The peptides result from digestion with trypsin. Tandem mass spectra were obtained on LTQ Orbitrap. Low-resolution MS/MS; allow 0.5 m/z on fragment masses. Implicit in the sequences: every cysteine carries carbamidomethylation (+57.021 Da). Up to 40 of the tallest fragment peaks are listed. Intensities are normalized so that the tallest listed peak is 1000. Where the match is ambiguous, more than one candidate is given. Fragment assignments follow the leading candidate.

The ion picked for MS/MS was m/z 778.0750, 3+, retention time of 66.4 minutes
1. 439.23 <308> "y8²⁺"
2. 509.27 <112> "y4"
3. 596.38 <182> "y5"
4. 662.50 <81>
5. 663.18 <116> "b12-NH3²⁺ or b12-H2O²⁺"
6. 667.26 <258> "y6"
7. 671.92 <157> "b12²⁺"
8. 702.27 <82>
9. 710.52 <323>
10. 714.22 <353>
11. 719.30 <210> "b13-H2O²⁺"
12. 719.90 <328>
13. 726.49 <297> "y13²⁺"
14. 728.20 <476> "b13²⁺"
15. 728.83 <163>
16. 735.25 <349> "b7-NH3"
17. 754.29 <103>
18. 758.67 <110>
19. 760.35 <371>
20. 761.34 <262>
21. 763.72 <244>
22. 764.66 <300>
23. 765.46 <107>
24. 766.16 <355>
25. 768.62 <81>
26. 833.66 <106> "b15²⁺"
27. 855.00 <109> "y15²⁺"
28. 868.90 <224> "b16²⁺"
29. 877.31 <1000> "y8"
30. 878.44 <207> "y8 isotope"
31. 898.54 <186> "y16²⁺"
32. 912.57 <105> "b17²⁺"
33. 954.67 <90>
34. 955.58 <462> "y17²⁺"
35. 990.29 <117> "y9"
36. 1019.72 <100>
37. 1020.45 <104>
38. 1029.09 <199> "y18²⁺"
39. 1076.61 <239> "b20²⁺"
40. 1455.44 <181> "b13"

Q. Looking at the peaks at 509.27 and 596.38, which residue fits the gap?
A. Observed difference: 87.11. Matching residue: serine (S). Residue mass: 87.03.

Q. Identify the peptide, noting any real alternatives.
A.
#1 SSTFNSQEPHNILPLASSQIR[Label:13C(6)] (prob. 99%)

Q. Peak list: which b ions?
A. b12, b13, b15, b16, b17 and b20.